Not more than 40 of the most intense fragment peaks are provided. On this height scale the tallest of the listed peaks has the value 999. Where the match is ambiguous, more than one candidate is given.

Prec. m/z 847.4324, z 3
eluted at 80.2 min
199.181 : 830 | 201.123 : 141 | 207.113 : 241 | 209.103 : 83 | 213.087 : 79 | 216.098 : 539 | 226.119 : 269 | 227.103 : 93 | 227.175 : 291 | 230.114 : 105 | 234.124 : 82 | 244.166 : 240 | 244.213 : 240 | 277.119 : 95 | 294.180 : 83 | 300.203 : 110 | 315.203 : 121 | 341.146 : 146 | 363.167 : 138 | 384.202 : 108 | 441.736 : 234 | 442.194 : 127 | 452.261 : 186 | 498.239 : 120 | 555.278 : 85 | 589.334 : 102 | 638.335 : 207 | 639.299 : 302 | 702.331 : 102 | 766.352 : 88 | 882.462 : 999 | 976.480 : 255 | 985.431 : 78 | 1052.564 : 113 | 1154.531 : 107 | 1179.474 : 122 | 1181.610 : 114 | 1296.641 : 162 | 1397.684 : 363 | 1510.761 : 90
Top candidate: LITNFPENTITDEGIPFWHAPK - 0.99
Molecular formula: C119H174N28O34
Precursor mass error: +0.3 ppm
Share of listed intensity explained: 73%
Backbone bonds with an ion: 12 of 21
Precursor neutral mass: 2539.275 Da
Residues the ladder does not order: T3-F5, P6-T9, G14-I15, P16-F17, P21-K22
Peak annotations:
- 882.462: y7
- 199.181: a2
- 216.098: internal-TN
- 1397.684: y12
- 639.299: internal-PFWHA
- 227.175: b2
- 976.480: y17^2
- 244.166: y2
- 441.736: y7^2
- 638.335: y5
- 452.261: y4
- 1296.641: y11
- 341.146: internal-PEN
- 363.167: internal-TNF
- 442.194: internal-PENT
- 315.203: y3
- 1181.610: y10
- 1052.564: y9
- 589.334: b5
- 227.103: internal-PE
- 1510.761: y13
- 555.278: internal-PENTI
- 209.103: internal-HA

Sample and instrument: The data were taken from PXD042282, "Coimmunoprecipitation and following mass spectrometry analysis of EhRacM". Sample origin: Entamoeba histolytica HM-1:IMSS. Proteolysis: trypsin. MS used: Orbitrap Fusion Lumos.